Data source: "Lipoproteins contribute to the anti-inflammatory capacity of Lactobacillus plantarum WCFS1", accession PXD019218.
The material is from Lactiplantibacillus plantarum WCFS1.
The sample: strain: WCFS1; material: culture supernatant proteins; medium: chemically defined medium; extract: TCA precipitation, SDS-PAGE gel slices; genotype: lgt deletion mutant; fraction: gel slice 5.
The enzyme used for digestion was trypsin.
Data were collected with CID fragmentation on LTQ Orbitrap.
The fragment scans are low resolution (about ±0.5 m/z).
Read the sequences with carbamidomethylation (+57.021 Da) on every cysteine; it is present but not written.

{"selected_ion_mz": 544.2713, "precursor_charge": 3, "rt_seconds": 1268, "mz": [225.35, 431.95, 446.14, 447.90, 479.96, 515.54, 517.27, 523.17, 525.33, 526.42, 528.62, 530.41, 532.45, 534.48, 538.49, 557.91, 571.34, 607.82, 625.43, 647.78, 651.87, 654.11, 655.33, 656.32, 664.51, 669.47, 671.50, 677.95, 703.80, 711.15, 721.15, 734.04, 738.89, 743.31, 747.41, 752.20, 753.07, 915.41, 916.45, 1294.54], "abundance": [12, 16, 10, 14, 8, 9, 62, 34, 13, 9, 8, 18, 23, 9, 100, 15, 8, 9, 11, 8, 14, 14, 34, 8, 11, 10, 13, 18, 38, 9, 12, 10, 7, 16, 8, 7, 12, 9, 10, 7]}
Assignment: HSYEAKLM[Oxidation]PTFYK
Conf.: very high
Other candidates: none found
Chemical formula: C76H111N17O21S | Calculated mass: 1629.7861 Da | Precursor mass error: +3.6 ppm | Intensity explained: 50% | Bond coverage: 6 of 12 | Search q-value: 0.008 | Organism: Lactiplantibacillus plantarum | Measured neutral mass: 1629.792 Da | Order not shown by the fragments: Y3-E4, A5-K6, L7-M8, P9-Y12
What each peak is: 225.35 b2, 479.96 b8-H2O++, 517.27 b4, 528.62 b9-H2O++ or b9-NH3++, 538.49 p-H2O+++, 557.91 y9++, 655.33 y5, 656.32 y5 isotope, 703.80 y11++, 734.04 b12-H2O++, 743.31 b12++, 747.41 y12++, 915.41 y7